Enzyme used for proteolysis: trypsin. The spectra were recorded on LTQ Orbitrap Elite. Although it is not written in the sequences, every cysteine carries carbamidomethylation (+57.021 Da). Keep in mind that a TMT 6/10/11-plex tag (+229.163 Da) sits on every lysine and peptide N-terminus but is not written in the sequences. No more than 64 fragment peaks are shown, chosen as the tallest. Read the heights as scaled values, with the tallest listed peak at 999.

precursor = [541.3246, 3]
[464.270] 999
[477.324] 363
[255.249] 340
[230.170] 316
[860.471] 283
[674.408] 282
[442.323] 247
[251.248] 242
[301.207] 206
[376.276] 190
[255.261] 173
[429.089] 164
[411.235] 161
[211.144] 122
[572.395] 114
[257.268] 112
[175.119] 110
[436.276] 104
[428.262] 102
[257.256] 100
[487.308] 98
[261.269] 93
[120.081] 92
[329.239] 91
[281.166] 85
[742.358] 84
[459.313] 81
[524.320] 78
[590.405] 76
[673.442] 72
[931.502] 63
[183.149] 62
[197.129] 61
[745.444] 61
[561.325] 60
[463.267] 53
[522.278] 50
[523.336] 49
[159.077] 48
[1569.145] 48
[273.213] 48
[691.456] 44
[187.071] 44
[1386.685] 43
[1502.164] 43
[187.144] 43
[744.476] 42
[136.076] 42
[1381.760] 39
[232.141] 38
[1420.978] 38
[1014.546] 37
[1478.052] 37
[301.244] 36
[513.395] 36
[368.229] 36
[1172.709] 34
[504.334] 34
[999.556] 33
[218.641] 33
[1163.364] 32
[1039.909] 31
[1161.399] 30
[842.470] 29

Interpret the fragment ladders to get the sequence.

Given a precursor m/z of 541.3246 and a charge of 3+, the neutral mass equals 1620.952 Da.

y ions in order from the C-terminus, measured from water plus a proton (19.018):
y1 376.276: +357.258 = K(+229.16)
y2 477.324: +101.048 = T
y3 590.405: +113.081 = L/I
y4 691.456: +101.051 = T
What is left from the last y ion to MH+: 930.50 = residues not identified by this step

Start at 1.007 (a proton) and follow the b series from the N-terminus:
b1 301.207: +300.200 = A with the terminal +229.16
b2 464.270: +163.063 = Y
b3 561.325: +97.055 = P
b4 674.408: +113.083 = L/I
b5 745.444: +71.036 = A
b6 860.471: +115.027 = D
b7 931.502: +71.031 = A

The match is AYPLADATLTK (calculated mass 1620.949 Da). The steps do not tell L from I, so the letters chosen there are not shown by the ladders.

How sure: near certain, 99%
Explained peaks: 464.27 [b2] | 477.32 [y2] | 230.17 [intact tag] | 860.47 [b6] | 674.41 [b4] | 301.21 [b1] | 376.28 [y1] | 211.14 [internal-PL] | 572.40 [y3-H2O] | 436.28 [a2] | 459.31 [y2-H2O] | 590.41 [y3] | 673.44 [y4-H2O] | 931.50 [b7] | 183.15 [internal-PL-CO] | 745.44 [b5] | 561.33 [b3] | 159.08 [internal-AD-CO] | 273.21 [a1] | 691.46 [y4] | 187.07 [internal-AD] | 744.48 [y5-H2O] | 136.08 [immonium Y] | 1014.55 [b8-H2O]